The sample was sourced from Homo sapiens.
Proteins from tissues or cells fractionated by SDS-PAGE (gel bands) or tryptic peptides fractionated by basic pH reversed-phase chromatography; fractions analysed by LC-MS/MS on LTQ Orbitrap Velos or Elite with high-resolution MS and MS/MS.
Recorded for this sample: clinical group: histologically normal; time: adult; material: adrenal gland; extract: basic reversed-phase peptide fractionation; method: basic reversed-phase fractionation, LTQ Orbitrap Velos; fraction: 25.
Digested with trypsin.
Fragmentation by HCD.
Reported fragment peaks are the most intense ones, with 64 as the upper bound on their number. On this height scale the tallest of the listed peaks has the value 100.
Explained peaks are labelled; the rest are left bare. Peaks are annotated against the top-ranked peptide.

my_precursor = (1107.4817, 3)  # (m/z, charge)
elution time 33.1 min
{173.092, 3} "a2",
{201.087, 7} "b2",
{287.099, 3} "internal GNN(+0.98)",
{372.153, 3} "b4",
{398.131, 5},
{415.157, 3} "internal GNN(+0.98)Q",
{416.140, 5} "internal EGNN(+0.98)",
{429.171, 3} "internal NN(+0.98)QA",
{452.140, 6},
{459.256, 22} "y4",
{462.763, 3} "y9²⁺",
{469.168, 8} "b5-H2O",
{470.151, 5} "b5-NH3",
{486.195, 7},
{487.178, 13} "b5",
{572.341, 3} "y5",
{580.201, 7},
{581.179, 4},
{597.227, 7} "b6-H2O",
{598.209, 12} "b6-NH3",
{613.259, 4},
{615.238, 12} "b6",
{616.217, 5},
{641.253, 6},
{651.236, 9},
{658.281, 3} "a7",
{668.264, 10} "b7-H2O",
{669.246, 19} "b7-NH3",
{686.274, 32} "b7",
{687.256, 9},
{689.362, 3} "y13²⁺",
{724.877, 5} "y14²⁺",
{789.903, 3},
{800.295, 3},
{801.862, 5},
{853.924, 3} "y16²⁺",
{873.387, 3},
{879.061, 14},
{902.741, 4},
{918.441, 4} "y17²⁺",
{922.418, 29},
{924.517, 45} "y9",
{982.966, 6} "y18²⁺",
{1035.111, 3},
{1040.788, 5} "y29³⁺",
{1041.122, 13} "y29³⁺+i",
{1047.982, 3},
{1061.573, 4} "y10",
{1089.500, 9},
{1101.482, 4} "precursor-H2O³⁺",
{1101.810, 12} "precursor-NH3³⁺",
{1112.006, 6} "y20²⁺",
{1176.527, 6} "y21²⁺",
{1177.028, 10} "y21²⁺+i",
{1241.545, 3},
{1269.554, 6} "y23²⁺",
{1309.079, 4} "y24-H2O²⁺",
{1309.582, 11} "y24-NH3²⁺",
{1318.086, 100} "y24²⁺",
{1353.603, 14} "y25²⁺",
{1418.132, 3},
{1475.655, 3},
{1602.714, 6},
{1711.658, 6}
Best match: AEGNN(+0.98)QAPGEEEEEEEEATNTHPPASLPSQK
Reliability: likely
Other candidates: AEGNNQ(+0.98)APGEEEEEEEEATNTHPPASLPSQK [unlikely]
The doubt is over which residue is modified.
Source protein: Chromogranin-A (CHGA, P10645)
Location: 163-193
Protein's organism: Homo sapiens